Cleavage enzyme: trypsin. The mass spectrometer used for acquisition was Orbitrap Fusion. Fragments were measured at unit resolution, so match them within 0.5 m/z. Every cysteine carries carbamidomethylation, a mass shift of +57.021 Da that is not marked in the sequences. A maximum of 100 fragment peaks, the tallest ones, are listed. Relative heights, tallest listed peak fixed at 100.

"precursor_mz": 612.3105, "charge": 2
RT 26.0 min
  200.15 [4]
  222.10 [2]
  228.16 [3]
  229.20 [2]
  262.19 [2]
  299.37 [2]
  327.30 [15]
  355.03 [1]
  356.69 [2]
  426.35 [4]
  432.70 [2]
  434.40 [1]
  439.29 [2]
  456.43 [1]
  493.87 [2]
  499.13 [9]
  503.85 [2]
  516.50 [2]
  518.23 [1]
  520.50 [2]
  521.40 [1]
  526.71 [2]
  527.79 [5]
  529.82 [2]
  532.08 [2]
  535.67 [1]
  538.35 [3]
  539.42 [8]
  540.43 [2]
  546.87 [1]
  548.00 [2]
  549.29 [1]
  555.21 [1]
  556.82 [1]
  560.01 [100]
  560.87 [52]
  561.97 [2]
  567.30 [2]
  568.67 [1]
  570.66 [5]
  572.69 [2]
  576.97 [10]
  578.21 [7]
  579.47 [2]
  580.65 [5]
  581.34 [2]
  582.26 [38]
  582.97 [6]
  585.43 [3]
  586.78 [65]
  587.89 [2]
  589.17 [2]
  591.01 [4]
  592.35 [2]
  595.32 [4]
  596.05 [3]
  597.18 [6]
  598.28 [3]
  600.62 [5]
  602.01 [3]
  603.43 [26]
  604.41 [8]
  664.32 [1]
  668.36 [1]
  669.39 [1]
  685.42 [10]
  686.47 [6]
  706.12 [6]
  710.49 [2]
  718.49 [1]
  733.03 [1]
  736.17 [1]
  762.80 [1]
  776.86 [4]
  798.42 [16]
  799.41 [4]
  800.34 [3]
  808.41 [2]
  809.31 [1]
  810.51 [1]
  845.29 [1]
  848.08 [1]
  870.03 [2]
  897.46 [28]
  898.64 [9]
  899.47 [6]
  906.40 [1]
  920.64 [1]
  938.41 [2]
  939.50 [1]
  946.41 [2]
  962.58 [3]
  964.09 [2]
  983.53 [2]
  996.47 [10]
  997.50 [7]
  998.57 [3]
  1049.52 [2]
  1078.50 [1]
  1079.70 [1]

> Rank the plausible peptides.
* NLVVLM[Oxidation]M[Oxidation]ESR	0.99

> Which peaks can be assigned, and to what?
262.19,y(2)
538.35,y(4)
685.42,y(5)
798.42,y(6)
897.46,y(7)
996.47,y(8)
499.13,y(8)^2+
228.16,b(2)
327.30,b(3)
426.35,b(4)
539.42,b(5)
686.47,b(6)
962.58,b(8)
1049.52,b(9)
200.15,a(2)
603.43,p-H2O^2+
540.43,b(5) M+1
799.41,y(6) M+1
898.64,y(7) M+1
997.50,y(8) M+1

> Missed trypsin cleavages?
No missed sites.

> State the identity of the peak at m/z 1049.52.
The m/z 1049.52 peak is b(9), meaning the first 9 residues (NLVVLMMES), charge 1+.

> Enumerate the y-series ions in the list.
y2, y4, y5, y6, y7 and y8.

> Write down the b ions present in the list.
b2, b3, b4, b5, b6, b8 and b9.